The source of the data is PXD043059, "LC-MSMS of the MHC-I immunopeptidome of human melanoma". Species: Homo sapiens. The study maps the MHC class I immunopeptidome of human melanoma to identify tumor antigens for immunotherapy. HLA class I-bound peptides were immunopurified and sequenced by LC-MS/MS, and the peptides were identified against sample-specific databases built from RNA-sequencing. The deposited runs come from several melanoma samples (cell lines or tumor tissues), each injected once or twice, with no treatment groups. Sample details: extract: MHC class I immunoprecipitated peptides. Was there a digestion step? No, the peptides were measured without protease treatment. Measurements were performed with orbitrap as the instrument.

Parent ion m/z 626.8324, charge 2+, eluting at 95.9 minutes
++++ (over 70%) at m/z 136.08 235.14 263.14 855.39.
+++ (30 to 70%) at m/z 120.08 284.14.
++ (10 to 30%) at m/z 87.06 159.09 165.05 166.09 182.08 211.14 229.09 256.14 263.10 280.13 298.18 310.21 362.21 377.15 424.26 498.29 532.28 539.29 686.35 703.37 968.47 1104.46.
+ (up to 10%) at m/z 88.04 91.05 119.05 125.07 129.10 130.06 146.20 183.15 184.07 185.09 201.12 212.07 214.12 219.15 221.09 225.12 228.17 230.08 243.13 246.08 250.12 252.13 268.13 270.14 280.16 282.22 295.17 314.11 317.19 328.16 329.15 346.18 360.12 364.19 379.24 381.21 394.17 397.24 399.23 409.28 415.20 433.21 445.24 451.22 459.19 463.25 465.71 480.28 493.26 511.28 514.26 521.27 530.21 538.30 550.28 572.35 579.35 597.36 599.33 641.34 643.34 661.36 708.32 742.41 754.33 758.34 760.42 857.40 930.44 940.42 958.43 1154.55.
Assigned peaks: 235.14 (a2); 263.14 (b2); 136.08 (immonium Y); 120.08 (immonium F); 211.14 (PL internal); 166.09 (y1); 280.13 (y2); 310.21 (PLV internal); 703.37 (y6); 229.09 (NN internal); 377.15 (y3-NH3); 87.06 (immonium N); 263.10 (y2-NH3); 298.18 (SPL internal); 686.35 (y6-NH3); 362.21 (b3); 532.28 (b5-H2O); 424.26 (PLVN internal); 183.15 (PL-CO internal); 399.23 (TSPL internal); 394.17 (y3); 742.41 (b7-H2O); 201.12 (VT internal); 346.18 (YVT-H2O internal); 760.42 (b7); 397.24 (SPLV internal); 214.12 (VN internal); 280.16 (SPL-H2O internal); 364.19 (YVT internal); 451.22 (YVTS internal); 328.16 (VNN internal); 463.25 (b4); 538.30 (PLVNN internal); 445.24 (b4-H2O); 550.28 (b5); 185.09 (SP internal)
Peptide call: VYVTSPLVNNF [near certain]
Modified residues: none | Elemental formula: C59H89N13O17 | Share of listed intensity explained: 56% | Protein match: Vacuolar protein sorting-associated protein 37A (VPS37A, Q8NEZ2) | Position in protein: 96-106 | Species: Homo sapiens